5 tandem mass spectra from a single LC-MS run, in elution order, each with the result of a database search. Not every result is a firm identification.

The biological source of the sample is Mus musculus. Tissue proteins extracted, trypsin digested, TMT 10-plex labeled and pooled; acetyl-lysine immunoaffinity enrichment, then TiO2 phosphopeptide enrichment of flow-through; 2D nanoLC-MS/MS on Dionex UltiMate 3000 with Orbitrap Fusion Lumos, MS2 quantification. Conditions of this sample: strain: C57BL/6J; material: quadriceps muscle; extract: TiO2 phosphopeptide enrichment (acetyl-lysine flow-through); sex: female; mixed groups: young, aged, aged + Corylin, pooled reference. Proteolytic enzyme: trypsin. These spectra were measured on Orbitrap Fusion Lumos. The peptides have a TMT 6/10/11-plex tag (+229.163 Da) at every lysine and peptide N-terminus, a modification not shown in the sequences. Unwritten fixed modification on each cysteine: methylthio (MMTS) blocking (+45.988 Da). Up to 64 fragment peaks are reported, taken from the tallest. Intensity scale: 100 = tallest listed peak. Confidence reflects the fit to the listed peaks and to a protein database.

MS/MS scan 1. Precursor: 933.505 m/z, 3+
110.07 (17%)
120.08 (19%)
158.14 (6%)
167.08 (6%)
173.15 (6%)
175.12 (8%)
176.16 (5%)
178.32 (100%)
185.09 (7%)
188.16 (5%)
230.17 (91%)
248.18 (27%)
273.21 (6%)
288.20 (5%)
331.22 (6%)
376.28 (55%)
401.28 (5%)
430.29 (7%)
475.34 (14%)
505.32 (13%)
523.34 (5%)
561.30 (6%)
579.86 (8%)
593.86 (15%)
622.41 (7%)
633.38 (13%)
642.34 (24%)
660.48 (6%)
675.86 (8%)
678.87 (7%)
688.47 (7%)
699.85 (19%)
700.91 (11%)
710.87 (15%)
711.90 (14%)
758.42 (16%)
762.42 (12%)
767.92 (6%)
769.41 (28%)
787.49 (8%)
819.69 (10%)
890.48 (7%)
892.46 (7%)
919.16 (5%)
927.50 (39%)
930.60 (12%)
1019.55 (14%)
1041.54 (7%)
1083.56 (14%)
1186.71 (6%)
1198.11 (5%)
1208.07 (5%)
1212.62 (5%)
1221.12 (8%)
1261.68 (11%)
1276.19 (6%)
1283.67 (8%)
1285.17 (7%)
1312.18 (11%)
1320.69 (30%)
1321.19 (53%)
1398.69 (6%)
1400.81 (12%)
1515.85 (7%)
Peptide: TKLEQQVDDLEGSLEQEK with a sodium ion in place of a proton (+21.982 Da); the site is not settled 0.90
Assignments:
110.07 (17%) "?"
120.08 (19%) "?"
158.14 (6%) "?"
167.08 (6%) "?"
173.15 (6%) "?"
175.12 (8%) "?"
176.16 (5%) "?"
178.32 (100%) "?"
185.09 (7%) "?"
188.16 (5%) "?"
230.17 (91%) "whole tag"
248.18 (27%) "?"
273.21 (6%) "?"
288.20 (5%) "?"
331.22 (6%) "b1"
376.28 (55%) "y1"
401.28 (5%) "b3^2"
430.29 (7%) "?"
475.34 (14%) "?"
505.32 (13%) "y2"
523.34 (5%) "?"
561.30 (6%) "?"
579.86 (8%) "?"
593.86 (15%) "b6^2"
622.41 (7%) "?"
633.38 (13%) "y3"
642.34 (24%) "y9^2"
660.48 (6%) "a2"
675.86 (8%) "?"
678.87 (7%) "?"
688.47 (7%) "b2"
699.85 (19%) "y10^2"
700.91 (11%) "b8^2"
710.87 (15%) "?"
711.90 (14%) "?"
758.42 (16%) "b9^2"
762.42 (12%) "y4"
767.92 (6%) "?"
769.41 (28%) "?"
787.49 (8%) "?"
819.69 (10%) "?"
890.48 (7%) "b11^2"
892.46 (7%) "?"
919.16 (5%) "?"
927.50 (39%) "parent-H2O^3"
930.60 (12%) "b4"
1019.55 (14%) "y7"
1041.54 (7%) "?"
1083.56 (14%) "b15^2"
1186.71 (6%) "b6"
1198.11 (5%) "?"
1208.07 (5%) "?"
1212.62 (5%) "?"
1221.12 (8%) "?"
1261.68 (11%) "?"
1276.19 (6%) "?"
1283.67 (8%) "y9"
1285.17 (7%) "?"
1312.18 (11%) "?"
1320.69 (30%) "?"
1321.19 (53%) "?"
1398.69 (6%) "y10"
1400.81 (12%) "b8"
1515.85 (7%) "b9"

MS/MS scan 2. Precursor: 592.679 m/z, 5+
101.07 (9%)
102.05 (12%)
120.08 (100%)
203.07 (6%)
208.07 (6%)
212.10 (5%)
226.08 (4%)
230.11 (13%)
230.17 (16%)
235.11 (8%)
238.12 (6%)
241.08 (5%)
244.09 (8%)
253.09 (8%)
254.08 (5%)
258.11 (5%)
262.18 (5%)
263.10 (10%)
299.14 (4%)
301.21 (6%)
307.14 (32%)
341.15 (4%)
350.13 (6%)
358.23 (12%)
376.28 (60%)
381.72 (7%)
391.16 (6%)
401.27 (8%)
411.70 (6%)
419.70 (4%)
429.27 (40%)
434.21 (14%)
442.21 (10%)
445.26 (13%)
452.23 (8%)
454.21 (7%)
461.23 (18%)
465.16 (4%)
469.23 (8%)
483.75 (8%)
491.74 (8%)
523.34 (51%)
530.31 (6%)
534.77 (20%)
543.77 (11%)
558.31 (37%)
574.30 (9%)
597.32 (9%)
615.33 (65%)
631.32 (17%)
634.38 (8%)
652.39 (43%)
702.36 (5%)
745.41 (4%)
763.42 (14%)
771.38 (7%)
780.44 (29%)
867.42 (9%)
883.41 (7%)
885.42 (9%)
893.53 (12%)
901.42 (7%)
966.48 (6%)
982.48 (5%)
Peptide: AGAEGSS(+79.97)NVFSMFDQTQIQEFK 0.75 / AGAEGSSNVFS(+79.97)MFDQTQIQEFK 0.15 / AGAEGSSNVFSMFDQT(+79.97)QIQEFK 0.05
Too few site-determining ions to place the modification firmly.
Source protein: Myosin regulatory light chain 11 (Myl11, P97457)
Assignments, assuming the first:
101.07 (9%) "immonium Q"
102.05 (12%) "immonium E"
120.08 (100%) "immonium F"
203.07 (6%) "?"
208.07 (6%) "?"
212.10 (5%) "int. QT-H2O"
226.08 (4%) "?"
230.11 (13%) "int. QT"
230.17 (16%) "whole tag"
235.11 (8%) "int. FS"
238.12 (6%) "?"
241.08 (5%) "?"
244.09 (8%) "int. DQ"
253.09 (8%) "?"
254.08 (5%) "?"
258.11 (5%) "int. QE"
262.18 (5%) "y2^2"
263.10 (10%) "int. FD"
299.14 (4%) "?"
301.21 (6%) "b1"
307.14 (32%) "?"
341.15 (4%) "?"
350.13 (6%) "?"
358.23 (12%) "b2"
376.28 (60%) "y1"
381.72 (7%) "y4-H2O^2"
391.16 (6%) "int. FDQ"
401.27 (8%) "a3"
411.70 (6%) "?"
419.70 (4%) "?"
429.27 (40%) "b3"
434.21 (14%) "?"
442.21 (10%) "?"
445.26 (13%) "?"
452.23 (8%) "?"
454.21 (7%) "?"
461.23 (18%) "?"
465.16 (4%) "?"
469.23 (8%) "?"
483.75 (8%) "?"
491.74 (8%) "?"
523.34 (51%) "y2"
530.31 (6%) "a4"
534.77 (20%) "?"
543.77 (11%) "?"
558.31 (37%) "b4"
574.30 (9%) "?"
597.32 (9%) "b5-H2O"
615.33 (65%) "b5"
631.32 (17%) "?"
634.38 (8%) "y3-H2O"
652.39 (43%) "y3"
702.36 (5%) "b6"
745.41 (4%) "?"
763.42 (14%) "y4-NH3"
771.38 (7%) "b7-H3PO4"
780.44 (29%) "y4"
867.42 (9%) "?"
883.41 (7%) "?"
885.42 (9%) "b8-H3PO4"
893.53 (12%) "y5"
901.42 (7%) "?"
966.48 (6%) "?"
982.48 (5%) "?"

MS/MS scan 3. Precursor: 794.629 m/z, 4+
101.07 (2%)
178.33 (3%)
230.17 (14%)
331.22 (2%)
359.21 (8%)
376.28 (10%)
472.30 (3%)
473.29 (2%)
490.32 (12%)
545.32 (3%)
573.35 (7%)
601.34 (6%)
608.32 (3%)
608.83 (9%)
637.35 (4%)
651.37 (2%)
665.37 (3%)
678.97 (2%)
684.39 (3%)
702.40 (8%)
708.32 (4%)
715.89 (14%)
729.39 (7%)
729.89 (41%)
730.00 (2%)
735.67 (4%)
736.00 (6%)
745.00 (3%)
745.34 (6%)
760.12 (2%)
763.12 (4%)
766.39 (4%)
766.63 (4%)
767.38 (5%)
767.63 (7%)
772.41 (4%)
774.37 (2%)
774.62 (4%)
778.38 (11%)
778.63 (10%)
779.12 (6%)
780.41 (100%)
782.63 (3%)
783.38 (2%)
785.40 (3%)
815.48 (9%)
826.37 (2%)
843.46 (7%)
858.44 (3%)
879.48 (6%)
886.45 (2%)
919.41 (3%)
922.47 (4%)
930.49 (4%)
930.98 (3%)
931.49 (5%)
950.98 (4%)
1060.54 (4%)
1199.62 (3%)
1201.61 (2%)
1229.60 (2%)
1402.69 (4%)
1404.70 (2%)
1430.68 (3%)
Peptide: ELEEISERLEEAGGATS(+79.97)AQVEM(+15.99)NK picked at isotope +1 0.50 / ELEEISERLEEAGGAT(+79.97)SAQVEM(+15.99)NK picked at isotope +1 0.25 / ELEEISERLEEAGGAT(+79.97)SAQ(+0.98)VEM(+15.99)NK 0.20
Source protein: Myosin-8 (Myh8, P13542)
Assignments, assuming the first:
101.07 (2%) "immonium Q"
178.33 (3%) "?"
230.17 (14%) "whole tag"
331.22 (2%) "a1"
359.21 (8%) "b1"
376.28 (10%) "y1"
472.30 (3%) "b2"
473.29 (2%) "y2-NH3"
490.32 (12%) "y2"
545.32 (3%) "?"
573.35 (7%) "y3-CH4SO"
601.34 (6%) "b3"
608.32 (3%) "b8^2"
608.83 (9%) "b8^2 iso1"
637.35 (4%) "y3"
651.37 (2%) "?"
665.37 (3%) "?"
678.97 (2%) "?"
684.39 (3%) "?"
702.40 (8%) "y4-CH4SO"
708.32 (4%) "?"
715.89 (14%) "?"
729.39 (7%) "b10^2"
729.89 (41%) "b10^2 iso1"
730.00 (2%) "?"
735.67 (4%) "?"
736.00 (6%) "?"
745.00 (3%) "?"
745.34 (6%) "?"
760.12 (2%) "?"
763.12 (4%) "?"
766.39 (4%) "y4"
766.63 (4%) "?"
767.38 (5%) "?"
767.63 (7%) "?"
772.41 (4%) "?"
774.37 (2%) "?"
774.62 (4%) "?"
778.38 (11%) "?"
778.63 (10%) "?"
779.12 (6%) "?"
780.41 (100%) "?"
782.63 (3%) "?"
783.38 (2%) "?"
785.40 (3%) "b11-NH3^2"
815.48 (9%) "?"
826.37 (2%) "?"
843.46 (7%) "b5"
858.44 (3%) "?"
879.48 (6%) "?"
886.45 (2%) "b14^2"
919.41 (3%) "?"
922.47 (4%) "?"
930.49 (4%) "b6"
930.98 (3%) "?"
931.49 (5%) "b6 iso1"
950.98 (4%) "?"
1060.54 (4%) "?"
1199.62 (3%) "?"
1201.61 (2%) "?"
1229.60 (2%) "?"
1402.69 (4%) "?"
1404.70 (2%) "?"
1430.68 (3%) "?"

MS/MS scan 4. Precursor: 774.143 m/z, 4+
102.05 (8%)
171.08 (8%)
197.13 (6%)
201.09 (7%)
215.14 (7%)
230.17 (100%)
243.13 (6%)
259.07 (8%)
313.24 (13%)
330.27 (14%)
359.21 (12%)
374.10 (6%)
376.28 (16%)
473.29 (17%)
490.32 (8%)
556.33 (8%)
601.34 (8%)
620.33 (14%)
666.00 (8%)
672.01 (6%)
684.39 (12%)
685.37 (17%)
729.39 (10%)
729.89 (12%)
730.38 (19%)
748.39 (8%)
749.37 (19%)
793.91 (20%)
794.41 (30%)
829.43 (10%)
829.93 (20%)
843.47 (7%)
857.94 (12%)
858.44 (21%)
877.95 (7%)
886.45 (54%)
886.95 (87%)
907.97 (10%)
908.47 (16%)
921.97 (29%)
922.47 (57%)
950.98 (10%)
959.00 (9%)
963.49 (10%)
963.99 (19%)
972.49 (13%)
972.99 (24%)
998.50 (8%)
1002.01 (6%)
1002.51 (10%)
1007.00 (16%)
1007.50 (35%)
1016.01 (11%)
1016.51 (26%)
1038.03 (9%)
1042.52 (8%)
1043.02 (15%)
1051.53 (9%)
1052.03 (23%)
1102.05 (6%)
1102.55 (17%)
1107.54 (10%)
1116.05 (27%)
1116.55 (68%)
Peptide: none found

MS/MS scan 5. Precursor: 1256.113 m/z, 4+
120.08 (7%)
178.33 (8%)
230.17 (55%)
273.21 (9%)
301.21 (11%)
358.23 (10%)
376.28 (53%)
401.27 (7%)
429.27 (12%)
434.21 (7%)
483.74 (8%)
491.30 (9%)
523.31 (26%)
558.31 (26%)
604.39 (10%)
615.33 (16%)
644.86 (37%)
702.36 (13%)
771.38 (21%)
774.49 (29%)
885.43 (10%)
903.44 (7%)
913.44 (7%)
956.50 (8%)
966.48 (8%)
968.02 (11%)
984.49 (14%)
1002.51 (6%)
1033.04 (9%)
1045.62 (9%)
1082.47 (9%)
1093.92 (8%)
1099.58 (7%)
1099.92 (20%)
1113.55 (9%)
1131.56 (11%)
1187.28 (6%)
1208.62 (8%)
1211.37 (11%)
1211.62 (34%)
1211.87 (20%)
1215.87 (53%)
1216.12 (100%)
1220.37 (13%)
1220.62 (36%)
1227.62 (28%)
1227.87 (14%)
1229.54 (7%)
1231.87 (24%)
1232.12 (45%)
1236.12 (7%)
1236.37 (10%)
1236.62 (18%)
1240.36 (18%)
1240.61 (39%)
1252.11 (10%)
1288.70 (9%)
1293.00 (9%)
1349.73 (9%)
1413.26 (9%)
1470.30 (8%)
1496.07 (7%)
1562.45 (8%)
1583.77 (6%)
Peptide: AGAEGSSNVFSM(+15.99)FDQT(+79.97)QIQEFKEAFTVIDQN(+0.98)RDGIIDK picked at isotope +1 0.85
Bond coverage: 16 of 37
Source protein: Myosin regulatory light chain 11 (Myl11, P97457)
Assignments:
120.08 (7%) "immonium F"
178.33 (8%) "?"
230.17 (55%) "whole tag"
273.21 (9%) "a1"
301.21 (11%) "b1"
358.23 (10%) "b2"
376.28 (53%) "y1"
401.27 (7%) "a3"
429.27 (12%) "b3"
434.21 (7%) "?"
483.74 (8%) "?"
491.30 (9%) "y2"
523.31 (26%) "y7^2"
558.31 (26%) "b4"
604.39 (10%) "y3"
615.33 (16%) "b5"
644.86 (37%) "y9^2"
702.36 (13%) "b6"
771.38 (21%) "b7-H2O"
774.49 (29%) "y5"
885.43 (10%) "b8-H2O"
903.44 (7%) "b8"
913.44 (7%) "?"
956.50 (8%) "?"
966.48 (8%) "?"
968.02 (11%) "y15^2"
984.49 (14%) "b9-H2O"
1002.51 (6%) "b9"
1033.04 (9%) "?"
1045.62 (9%) "y7"
1082.47 (9%) "?"
1093.92 (8%) "?"
1099.58 (7%) "?"
1099.92 (20%) "?"
1113.55 (9%) "?"
1131.56 (11%) "b10-H2O"
1187.28 (6%) "?"
1208.62 (8%) "?"
1211.37 (11%) "?"
1211.62 (34%) "?"
1211.87 (20%) "?"
1215.87 (53%) "?"
1216.12 (100%) "?"
1220.37 (13%) "?"
1220.62 (36%) "?"
1227.62 (28%) "?"
1227.87 (14%) "?"
1229.54 (7%) "?"
1231.87 (24%) "?"
1232.12 (45%) "?"
1236.12 (7%) "?"
1236.37 (10%) "?"
1236.62 (18%) "?"
1240.36 (18%) "?"
1240.61 (39%) "?"
1252.11 (10%) "?"
1288.70 (9%) "y9"
1293.00 (9%) "?"
1349.73 (9%) "?"
1413.26 (9%) "y20^2"
1470.30 (8%) "?"
1496.07 (7%) "?"
1562.45 (8%) "?"
1583.77 (6%) "?"